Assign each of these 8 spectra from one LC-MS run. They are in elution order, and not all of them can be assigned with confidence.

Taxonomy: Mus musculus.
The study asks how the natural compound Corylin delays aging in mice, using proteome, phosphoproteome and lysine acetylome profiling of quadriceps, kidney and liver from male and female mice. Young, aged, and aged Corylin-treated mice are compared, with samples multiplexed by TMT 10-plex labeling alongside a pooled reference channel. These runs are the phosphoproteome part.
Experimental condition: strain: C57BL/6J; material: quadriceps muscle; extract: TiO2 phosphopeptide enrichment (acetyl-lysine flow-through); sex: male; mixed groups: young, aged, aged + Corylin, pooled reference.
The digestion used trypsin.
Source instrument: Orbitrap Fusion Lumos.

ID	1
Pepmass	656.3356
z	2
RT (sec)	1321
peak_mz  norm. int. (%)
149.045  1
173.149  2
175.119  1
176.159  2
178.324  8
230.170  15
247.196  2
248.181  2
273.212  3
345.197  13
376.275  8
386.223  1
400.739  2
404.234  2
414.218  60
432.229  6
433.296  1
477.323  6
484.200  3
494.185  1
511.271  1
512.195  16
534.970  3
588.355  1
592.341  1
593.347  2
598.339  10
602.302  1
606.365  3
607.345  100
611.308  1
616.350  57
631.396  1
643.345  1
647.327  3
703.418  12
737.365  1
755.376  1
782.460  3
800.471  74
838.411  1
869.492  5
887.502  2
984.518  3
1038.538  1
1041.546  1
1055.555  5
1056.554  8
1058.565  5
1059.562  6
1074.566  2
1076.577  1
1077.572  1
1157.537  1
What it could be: {"[TMT6plex]-DS[Phospho]PPETK[TMT6plex]": 0.99}
Modifications: a TMT 6/10/11-plex tag on the N-terminus, phosphorylation on S2 and a TMT 6/10/11-plex tag on K7 | Molecular formula: C48[13C]8H93N10[15N]2O21P | Calculated monoisotopic mass: 1310.6525 Da | Residues the ladder does not order: none
Identified fragments: 230.17: whole tag; 345.20: b1; 376.28: y1; 400.74: y5(2+); 414.22: b2-H3PO4; 477.32: y2; 484.20: a2; 494.19: b2-H2O; 511.27: b3-H3PO4; 512.20: b2; 588.36: y3-H2O; 606.37: y3; 607.35: precursor-H3PO4(2+); 647.33: precursor-H2O(2+); 703.42: y4; 737.37: b5-H3PO4; 782.46: y5-H2O; 800.47: y5; 838.41: b6-H3PO4; 869.49: y6-H3PO4

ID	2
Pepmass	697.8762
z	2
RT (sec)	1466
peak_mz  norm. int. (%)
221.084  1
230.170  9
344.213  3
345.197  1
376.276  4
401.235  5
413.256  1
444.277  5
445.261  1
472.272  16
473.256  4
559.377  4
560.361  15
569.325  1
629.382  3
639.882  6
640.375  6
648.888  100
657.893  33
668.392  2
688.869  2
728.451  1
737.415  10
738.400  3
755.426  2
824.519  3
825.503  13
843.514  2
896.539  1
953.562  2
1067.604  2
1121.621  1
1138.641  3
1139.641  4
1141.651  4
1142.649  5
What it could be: {"[TMT6plex]-NGAPVS[Phospho]PSK[TMT6plex]": 0.80, "[TMT6plex]-NGAPVSPS[Phospho]K[TMT6plex]": 0.20}
Identified fragments (first sequence): 230.17: whole tag; 344.21: b1; 376.28: y1; 401.24: b2; 413.26: y6-H3PO4(2+); 444.28: a3; 472.27: b3; 560.36: y3; 569.33: b4; 629.38: y4-H3PO4; 648.89: precursor-H3PO4(2+); 668.39: b5; 688.87: precursor-H2O(2+); 728.45: y5-H3PO4; 737.42: b6-H3PO4; 825.50: y6-H3PO4; 896.54: y7-H3PO4; 953.56: y8-H3PO4

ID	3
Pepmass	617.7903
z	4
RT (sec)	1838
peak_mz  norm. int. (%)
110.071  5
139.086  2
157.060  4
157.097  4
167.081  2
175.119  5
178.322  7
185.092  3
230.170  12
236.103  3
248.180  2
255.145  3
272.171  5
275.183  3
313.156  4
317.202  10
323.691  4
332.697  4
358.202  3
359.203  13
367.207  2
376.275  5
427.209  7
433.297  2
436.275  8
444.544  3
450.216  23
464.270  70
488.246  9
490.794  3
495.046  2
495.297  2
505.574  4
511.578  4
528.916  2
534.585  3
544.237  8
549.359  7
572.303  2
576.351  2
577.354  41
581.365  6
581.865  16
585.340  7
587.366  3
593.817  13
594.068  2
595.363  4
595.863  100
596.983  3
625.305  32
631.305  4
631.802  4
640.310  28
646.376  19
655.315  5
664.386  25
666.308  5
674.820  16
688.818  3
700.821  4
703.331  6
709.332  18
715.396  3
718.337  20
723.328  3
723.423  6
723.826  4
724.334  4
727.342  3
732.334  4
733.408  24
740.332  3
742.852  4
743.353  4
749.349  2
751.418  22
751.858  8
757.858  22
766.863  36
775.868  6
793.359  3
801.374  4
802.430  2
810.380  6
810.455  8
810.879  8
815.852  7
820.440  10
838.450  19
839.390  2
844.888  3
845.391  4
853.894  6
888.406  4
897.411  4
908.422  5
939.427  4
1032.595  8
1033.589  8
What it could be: {"[TMT6plex]-SFISSSPSS[Phospho]PSRAQDHESPR": 0.90, "[TMT6plex]-SFISSSPSSPS[Phospho]RAQDHESPR": 0.05}
Modifications: a TMT 6/10/11-plex tag on the N-terminus and phosphorylation on S9 | Molecular formula: C97[13C]4H160N30[15N]O39P | Calculated monoisotopic mass: 2467.1332 Da | Residues the ladder does not order: P7-S9, P10-R12, A13-Q14
Identified fragments (first sequence): 110.07: imm(H); 157.10: int SP-CO; 167.08: int SP-H2O; 175.12: y1; 185.09: int SP; 230.17: whole tag; 255.15: y2-NH3; 272.17: y2; 313.16: y5(2+); 317.20: b1; 359.20: y3; 427.21: y11(3+); 436.28: a2; 464.27: b2; 488.25: y4; 544.24: y14(3+); 549.36: a3; 577.35: b3; 625.31: y5; 631.31: y11-H2O(2+); 631.80: y11-NH3(2+); 640.31: y11(2+); 646.38: b4-H2O; 655.32: int PSRAQD; 664.39: b4; 674.82: y12-H3PO4(2+); 718.34: y13-H3PO4(2+); 723.42: a5; 733.41: b5-H2O; 740.33: y6; 751.42: b5; 766.86: y14-H3PO4(2+); 810.38: y15-H3PO4(2+); 810.46: a6; 810.88: y15-H3PO4(2+) iso1; 815.85: y14(2+); 820.44: b6-H2O; 838.45: b6; 853.89: y16-H3PO4(2+); 897.41: y17-H3PO4(2+); 939.43: y8

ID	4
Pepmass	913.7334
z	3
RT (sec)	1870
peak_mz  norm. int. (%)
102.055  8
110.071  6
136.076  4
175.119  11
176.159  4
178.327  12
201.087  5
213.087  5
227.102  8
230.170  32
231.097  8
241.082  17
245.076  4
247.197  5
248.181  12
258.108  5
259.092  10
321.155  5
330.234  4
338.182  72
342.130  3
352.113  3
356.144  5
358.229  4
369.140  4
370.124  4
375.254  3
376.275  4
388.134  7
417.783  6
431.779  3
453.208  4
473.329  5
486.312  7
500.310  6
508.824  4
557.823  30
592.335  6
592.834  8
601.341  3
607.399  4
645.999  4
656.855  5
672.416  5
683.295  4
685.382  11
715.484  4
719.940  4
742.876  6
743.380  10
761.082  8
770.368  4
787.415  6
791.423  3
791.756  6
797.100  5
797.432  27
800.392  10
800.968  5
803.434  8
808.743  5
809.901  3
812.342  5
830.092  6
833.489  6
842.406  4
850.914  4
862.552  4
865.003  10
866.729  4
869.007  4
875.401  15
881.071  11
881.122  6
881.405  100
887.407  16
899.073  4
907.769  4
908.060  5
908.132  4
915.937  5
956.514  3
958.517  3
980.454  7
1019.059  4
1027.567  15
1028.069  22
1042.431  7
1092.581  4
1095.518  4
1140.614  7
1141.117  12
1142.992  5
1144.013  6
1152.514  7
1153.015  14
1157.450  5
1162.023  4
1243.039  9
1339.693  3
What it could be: {"[TMT6plex]-QK[TMT6plex]FHDS[Phospho]EGDDTEETEDYR": 0.99}
Modifications: a TMT 6/10/11-plex tag on the N-terminus, a TMT 6/10/11-plex tag on K2 and phosphorylation on S6 | Molecular formula: C106[13C]8H170N27[15N]2O47P | Calculated monoisotopic mass: 2738.1751 Da | Residues the ladder does not order: S6-D9, T11-E12, T14-E15
Identified fragments: 102.06: imm(E); 110.07: imm(H); 136.08: imm(Y); 175.12: y1; 230.17: whole tag; 321.16: y2-NH3; 330.23: a1; 338.18: y2; 358.23: b1; 431.78: b3(2+); 453.21: y3; 500.31: b4(2+); 557.82: b5(2+); 592.34: b6-H3PO4(2+); 592.83: b6-H3PO4(2+) iso1; 656.86: b7-H3PO4(2+); 683.30: y5; 715.48: b2; 742.88: b9-H3PO4(2+); 800.39: b10-H3PO4(2+); 812.34: y6; 850.91: b11-H3PO4(2+); 862.55: b3; 881.07: precursor-H3PO4(3+); 908.06: precursor-NH3(3+); 1042.43: y8; 1152.51: b16-H3PO4(2+); 1153.02: b16-H3PO4(2+) iso1; 1157.45: y9

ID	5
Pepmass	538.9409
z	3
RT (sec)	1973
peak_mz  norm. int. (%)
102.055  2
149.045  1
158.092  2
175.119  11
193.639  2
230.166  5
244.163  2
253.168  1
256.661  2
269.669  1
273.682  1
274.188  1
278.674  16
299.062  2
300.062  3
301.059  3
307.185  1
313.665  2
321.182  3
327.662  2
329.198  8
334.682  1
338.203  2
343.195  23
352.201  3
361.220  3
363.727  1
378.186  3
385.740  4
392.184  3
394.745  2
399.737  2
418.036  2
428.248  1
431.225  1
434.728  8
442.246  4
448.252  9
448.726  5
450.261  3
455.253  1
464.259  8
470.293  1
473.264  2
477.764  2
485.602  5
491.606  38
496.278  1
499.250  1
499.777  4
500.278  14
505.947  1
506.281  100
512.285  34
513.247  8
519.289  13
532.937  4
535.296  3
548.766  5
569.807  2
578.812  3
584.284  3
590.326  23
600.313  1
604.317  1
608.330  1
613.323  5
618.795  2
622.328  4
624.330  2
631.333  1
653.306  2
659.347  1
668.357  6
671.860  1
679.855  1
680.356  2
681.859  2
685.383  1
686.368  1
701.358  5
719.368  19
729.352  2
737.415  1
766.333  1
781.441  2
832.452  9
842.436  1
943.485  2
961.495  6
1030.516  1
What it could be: {"[TMT6plex]-RTS[Phospho]ELEAASSVR": 0.98}
Modifications: a TMT 6/10/11-plex tag on the N-terminus and phosphorylation on S3 | Molecular formula: C60[13C]4H113N19[15N]O26P | Calculated monoisotopic mass: 1613.7977 Da | Residues the ladder does not order: none
Identified fragments: 102.06: imm(E); 158.09: y1-NH3; 175.12: y1; 193.64: b1(2+); 244.16: b2(2+); 274.19: y2; 278.67: b3-H3PO4(2+); 327.66: b3(2+); 343.20: b4-H3PO4(2+); 361.22: y3; 392.18: b4(2+); 399.74: b5-H3PO4(2+); 431.23: y4-NH3; 448.25: y4; 448.73: b5(2+); 464.26: b6-H3PO4(2+); 470.29: b2-NH3; 499.78: b7-H3PO4(2+); 506.28: precursor-H3PO4(3+); 513.25: b6(2+); 519.29: y5; 532.94: precursor-H2O(3+); 535.30: b8-H3PO4(2+); 548.77: b7(2+); 578.81: b9-H3PO4(2+); 584.28: b8(2+); 590.33: y6; 618.80: b9-H2O(2+); 622.33: b10-H3PO4(2+); 671.86: b11-H3PO4(2+); 685.38: b4-H3PO4; 701.36: y7-H2O; 719.37: y7; 766.33: b4-NH3; 832.45: y8; 943.49: y9-H2O; 961.50: y9; 1030.52: y10-H3PO4

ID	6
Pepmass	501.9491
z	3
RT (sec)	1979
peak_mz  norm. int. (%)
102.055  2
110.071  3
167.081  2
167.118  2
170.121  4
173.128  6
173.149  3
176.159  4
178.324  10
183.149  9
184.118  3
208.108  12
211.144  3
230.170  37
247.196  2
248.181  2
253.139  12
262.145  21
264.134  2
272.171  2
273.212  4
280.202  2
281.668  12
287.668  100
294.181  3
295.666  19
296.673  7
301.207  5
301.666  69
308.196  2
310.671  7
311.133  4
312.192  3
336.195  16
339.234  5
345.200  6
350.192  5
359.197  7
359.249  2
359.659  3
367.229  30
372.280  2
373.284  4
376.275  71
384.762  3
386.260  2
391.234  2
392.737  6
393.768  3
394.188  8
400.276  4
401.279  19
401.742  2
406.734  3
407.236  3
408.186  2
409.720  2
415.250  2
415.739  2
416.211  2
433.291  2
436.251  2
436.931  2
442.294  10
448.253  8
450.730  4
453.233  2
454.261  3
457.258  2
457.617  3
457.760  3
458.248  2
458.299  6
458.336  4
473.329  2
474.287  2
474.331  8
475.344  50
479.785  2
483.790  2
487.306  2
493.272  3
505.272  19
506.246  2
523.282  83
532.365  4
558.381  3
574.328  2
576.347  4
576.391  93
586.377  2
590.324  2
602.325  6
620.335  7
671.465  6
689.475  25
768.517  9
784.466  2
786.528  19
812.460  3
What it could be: {"[TMT6plex]-HSS[Phospho]PPLTVK[TMT6plex]": 0.95}
Modifications: a TMT 6/10/11-plex tag on the N-terminus, phosphorylation on S3 and a TMT 6/10/11-plex tag on K9 | Molecular formula: C59[13C]8H113N14[15N]2O20P | Calculated monoisotopic mass: 1502.8264 Da | Residues the ladder does not order: none
Identified fragments: 110.07: imm(H); 183.15: int PL-CO; 184.12: b1(2+); 211.14: int PL; 230.17: whole tag; 262.15: b3-H3PO4(2+); 294.18: int PLT-H2O; 308.20: int PPL; 310.67: b4-H3PO4(2+); 311.13: b3(2+); 312.19: int PLT; 339.23: a1; 359.20: b5-H3PO4(2+); 359.25: y1-NH3; 359.66: b4(2+); 367.23: b1; 376.28: y1; 384.76: y5-H2O(2+); 393.77: y5(2+); 408.19: b5(2+); 415.74: b6-H3PO4(2+); 433.29: y6-H2O(2+); 436.25: b2-H2O; 442.29: y6(2+); 454.26: b2; 475.34: y2; 506.25: b7-H2O(2+); 523.28: b3-H3PO4; 558.38: y3-H2O; 576.39: y3; 620.34: b4-H3PO4; 671.47: y4-H2O; 689.48: y4; 768.52: y5-H2O; 786.53: y5

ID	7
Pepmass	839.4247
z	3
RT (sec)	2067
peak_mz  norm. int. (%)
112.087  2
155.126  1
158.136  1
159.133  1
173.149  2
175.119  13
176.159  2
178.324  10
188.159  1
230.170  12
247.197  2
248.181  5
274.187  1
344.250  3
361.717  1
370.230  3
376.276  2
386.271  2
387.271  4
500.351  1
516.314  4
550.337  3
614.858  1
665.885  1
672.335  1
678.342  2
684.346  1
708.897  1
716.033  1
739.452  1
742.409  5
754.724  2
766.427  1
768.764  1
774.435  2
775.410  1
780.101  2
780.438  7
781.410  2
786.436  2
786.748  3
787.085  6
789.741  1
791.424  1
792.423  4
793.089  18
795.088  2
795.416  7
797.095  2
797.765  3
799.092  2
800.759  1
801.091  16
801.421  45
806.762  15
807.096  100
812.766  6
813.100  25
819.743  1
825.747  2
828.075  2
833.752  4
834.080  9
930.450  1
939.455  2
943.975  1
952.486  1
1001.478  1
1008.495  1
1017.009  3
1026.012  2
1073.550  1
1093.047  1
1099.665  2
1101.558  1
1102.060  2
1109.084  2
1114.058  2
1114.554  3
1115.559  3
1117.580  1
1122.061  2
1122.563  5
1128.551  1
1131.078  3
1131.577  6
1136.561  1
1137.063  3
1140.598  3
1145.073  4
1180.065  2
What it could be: {"[TMT6plex]-RRNT[Phospho]C[Methylthio]NSTEK[TMT6plex]PEELVR": 0.95}
Modifications: a TMT 6/10/11-plex tag on the N-terminus, phosphorylation on T4, methylthio (MMTS) blocking on C5 and a TMT 6/10/11-plex tag on K10 | Molecular formula: C94[13C]8H177N30[15N]2O35PS2 | Calculated monoisotopic mass: 2515.2442 Da | Residues the ladder does not order: R2-N6, S7-T8, P11-E12
Identified fragments: 112.09: imm(R-NH3); 175.12: y1; 230.17: whole tag; 274.19: y2; 370.23: b4-H3PO4(2+); 386.27: b1; 387.27: y3; 516.31: y4; 550.34: y7(2+); 614.86: y8(2+); 708.90: y10(2+); 739.45: b4-H3PO4; 742.41: y6; 806.76: precursor-H3PO4(3+); 833.75: precursor-NH3(3+); 834.08: precursor-NH3(3+) iso1; 1017.01: y15-H3PO4(2+); 1099.67: y7

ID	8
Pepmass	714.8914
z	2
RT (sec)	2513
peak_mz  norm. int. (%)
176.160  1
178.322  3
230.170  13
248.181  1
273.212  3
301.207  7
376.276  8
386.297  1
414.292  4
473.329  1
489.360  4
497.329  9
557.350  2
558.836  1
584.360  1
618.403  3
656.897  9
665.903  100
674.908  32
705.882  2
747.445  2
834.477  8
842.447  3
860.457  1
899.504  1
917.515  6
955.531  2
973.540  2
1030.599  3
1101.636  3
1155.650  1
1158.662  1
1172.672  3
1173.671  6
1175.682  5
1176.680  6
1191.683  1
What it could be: {"[TMT6plex]-ALT[Phospho]SEEIK[TMT6plex]": 0.98}
Modifications: a TMT 6/10/11-plex tag on the N-terminus, phosphorylation on T3 and a TMT 6/10/11-plex tag on K8 | Molecular formula: C54[13C]8H108N11[15N]2O22P | Calculated monoisotopic mass: 1427.7679 Da | Residues the ladder does not order: none
Identified fragments: 230.17: whole tag; 273.21: a1; 301.21: b1; 376.28: y1; 386.30: a2; 414.29: b2; 489.36: y2; 497.33: b3-H3PO4; 584.36: b4-H3PO4; 618.40: y3; 665.90: precursor-H3PO4(2+); 705.88: precursor-H2O(2+); 747.45: y4; 834.48: y5; 842.45: b6-H3PO4; 917.52: y6-H3PO4; 955.53: b7-H3PO4; 1030.60: y7-H3PO4